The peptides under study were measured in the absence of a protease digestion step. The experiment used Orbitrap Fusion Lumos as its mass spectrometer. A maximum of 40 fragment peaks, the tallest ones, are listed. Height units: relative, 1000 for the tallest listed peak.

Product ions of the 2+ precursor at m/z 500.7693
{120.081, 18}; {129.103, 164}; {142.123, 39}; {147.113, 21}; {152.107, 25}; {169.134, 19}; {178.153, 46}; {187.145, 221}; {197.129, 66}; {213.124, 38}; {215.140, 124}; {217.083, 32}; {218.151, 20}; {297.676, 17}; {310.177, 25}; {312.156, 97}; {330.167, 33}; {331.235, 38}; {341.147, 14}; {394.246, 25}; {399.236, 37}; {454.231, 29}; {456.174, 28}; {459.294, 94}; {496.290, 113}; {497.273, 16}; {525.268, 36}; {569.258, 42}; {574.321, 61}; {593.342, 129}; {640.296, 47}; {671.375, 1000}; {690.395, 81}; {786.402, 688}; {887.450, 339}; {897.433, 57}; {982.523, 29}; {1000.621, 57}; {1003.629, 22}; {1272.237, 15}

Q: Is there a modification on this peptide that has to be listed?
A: No, none to report.

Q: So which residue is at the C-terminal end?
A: Lysine, i.e. K.

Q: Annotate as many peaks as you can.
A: 147.11 (y1), 218.15 (y2), 331.24 (y3), 459.29 (y5), 574.32 (y6), 671.38 (y7), 786.40 (y8), 887.45 (y9), 215.14 (b2), 330.17 (b3), 129.10 (y1-H2O), 197.13 (b2-H2O), 312.16 (b3-H2O), 187.15 (a2), 217.08 (internal TD), 341.15 (internal PDGA), 454.23 (internal PDGAL), 525.27 (internal PDGALA)

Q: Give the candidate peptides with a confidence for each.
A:
1. LTDPDGALAK - 0.99

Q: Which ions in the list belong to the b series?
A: b2 and b3.

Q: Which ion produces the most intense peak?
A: At m/z 671.375: y7, corresponding to the last 7 residues (PDGALAK), charge 1+.